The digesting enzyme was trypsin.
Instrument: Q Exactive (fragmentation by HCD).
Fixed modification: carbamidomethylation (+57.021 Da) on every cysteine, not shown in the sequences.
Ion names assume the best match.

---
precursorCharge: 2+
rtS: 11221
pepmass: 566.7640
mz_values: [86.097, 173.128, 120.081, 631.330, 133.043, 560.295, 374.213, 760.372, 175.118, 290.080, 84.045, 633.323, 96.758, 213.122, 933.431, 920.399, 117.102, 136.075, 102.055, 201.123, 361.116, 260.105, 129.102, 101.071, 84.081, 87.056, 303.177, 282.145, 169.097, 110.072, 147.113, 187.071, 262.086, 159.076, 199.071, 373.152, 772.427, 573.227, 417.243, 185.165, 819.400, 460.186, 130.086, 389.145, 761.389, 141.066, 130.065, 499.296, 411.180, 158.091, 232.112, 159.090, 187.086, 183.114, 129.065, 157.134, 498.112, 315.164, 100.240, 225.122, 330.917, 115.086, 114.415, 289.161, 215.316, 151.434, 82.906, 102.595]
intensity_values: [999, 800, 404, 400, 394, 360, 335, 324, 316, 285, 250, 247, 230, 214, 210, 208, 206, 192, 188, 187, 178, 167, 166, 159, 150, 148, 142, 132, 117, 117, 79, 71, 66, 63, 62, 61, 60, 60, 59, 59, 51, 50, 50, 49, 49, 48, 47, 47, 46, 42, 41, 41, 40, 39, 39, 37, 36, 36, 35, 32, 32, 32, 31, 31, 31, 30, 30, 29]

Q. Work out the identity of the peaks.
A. y1 175.12; y2 303.18; y3 374.21; y4 560.30; y5 631.33; y6 760.37; y7 920.40; b2 213.12; b3 373.15; b5 573.23; y1-NH3 158.09; CEA internal 361.12; VCE internal 389.15; VCEA internal 460.19; imm E-H2O 84.05; imm Q 101.07; imm E 102.06; imm C(cam) 133.04; imm W 159.09

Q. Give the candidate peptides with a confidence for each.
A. {"[Acetyl]-AVCEAWAQR": "99%"}

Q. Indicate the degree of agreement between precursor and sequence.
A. The calculated m/z is 566.7638, so the error is +0.3 ppm.

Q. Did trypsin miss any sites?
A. No missed cleavages.

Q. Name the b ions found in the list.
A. b2, b3 and b5.